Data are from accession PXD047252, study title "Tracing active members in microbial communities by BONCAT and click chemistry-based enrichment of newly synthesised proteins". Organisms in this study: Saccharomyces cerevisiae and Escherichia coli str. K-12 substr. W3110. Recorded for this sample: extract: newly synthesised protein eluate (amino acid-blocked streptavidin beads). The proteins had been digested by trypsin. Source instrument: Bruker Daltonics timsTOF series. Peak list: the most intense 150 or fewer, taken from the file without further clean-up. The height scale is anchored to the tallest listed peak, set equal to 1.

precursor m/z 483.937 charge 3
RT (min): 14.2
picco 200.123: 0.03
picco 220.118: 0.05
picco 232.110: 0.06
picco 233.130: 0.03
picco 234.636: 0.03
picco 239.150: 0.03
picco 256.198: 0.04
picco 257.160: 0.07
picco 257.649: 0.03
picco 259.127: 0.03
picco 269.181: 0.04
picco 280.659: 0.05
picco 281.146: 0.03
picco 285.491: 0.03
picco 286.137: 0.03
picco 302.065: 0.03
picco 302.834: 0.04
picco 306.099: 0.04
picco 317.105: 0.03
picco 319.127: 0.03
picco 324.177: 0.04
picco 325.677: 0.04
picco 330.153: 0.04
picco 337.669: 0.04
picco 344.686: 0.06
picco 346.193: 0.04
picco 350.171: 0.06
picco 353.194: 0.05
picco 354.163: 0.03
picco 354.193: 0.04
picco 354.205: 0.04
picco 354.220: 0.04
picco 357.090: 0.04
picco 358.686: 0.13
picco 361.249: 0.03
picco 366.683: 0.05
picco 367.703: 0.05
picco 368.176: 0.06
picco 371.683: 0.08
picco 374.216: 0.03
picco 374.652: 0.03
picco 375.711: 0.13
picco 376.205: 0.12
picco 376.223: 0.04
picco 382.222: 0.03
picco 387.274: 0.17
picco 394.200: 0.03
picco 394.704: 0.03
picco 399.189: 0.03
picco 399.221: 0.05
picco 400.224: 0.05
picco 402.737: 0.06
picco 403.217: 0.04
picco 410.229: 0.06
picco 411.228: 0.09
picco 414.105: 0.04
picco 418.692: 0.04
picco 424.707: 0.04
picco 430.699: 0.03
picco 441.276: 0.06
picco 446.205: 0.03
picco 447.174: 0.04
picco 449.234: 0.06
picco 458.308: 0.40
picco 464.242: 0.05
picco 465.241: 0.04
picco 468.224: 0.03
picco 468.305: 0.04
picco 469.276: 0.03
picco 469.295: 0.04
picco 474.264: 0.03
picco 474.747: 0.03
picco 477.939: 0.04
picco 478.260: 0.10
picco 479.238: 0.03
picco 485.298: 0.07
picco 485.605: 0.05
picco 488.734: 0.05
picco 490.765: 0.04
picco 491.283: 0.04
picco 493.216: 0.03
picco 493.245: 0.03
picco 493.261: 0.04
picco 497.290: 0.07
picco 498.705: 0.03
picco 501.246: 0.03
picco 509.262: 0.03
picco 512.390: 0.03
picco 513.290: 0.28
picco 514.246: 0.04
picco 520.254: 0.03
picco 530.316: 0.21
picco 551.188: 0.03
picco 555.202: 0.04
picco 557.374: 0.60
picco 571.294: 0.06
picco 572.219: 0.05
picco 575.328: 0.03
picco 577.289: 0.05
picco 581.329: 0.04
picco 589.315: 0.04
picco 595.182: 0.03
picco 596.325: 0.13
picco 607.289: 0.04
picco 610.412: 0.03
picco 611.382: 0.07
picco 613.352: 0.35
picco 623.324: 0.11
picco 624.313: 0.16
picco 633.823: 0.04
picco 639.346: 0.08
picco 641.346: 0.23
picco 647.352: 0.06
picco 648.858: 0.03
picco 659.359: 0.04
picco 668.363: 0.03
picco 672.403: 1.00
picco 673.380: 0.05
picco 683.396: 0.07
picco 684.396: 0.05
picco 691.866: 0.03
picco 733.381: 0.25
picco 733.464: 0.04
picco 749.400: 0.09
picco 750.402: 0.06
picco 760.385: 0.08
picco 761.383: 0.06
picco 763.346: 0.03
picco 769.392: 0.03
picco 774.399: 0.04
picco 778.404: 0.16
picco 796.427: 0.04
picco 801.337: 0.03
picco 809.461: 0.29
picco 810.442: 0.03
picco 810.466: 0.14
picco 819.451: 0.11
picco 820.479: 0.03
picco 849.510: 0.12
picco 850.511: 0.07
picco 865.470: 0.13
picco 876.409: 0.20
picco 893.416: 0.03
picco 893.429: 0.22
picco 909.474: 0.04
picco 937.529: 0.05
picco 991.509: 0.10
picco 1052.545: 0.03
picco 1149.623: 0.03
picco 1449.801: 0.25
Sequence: RKNNQHDVAIVR
How sure: 0.99
Molecular formula: C60H104N24O18
Calculated monoisotopic mass: 1448.7960 Da
Explained intensity: 45%
Bonds covered: 8 of 11
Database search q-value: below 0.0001
Protein match: 2-oxoglutarate dehydrogenase E1 component (sucA, P0AFG5)
Measured neutral mass: 1448.789 Da
Stretches of unproven order: K2-N3, I10-R12
Interpreted peaks: y3 at 387.274, y4 at 458.308, y5 at 557.374, y6 at 672.403, y7 at 809.461, y8 at 937.529, y11++ at 647.352, b3++ at 200.123, b4 at 513.290, b5 at 641.346, b6 at 778.404, b7 at 893.429, y2-NH3 at 257.160, y4-NH3 at 441.276, b3-NH3 at 382.222, b5-NH3 at 624.313, b6-H2O at 760.385, b7-NH3 at 876.409, a5 at 613.352, precursor-H2O+++ at 477.939, precursor-NH3+++ at 478.260, precursor at 1449.801, internal DVA at 286.137, internal DVAI at 399.221, b6-H2O isotope at 761.383, y7 isotope at 810.466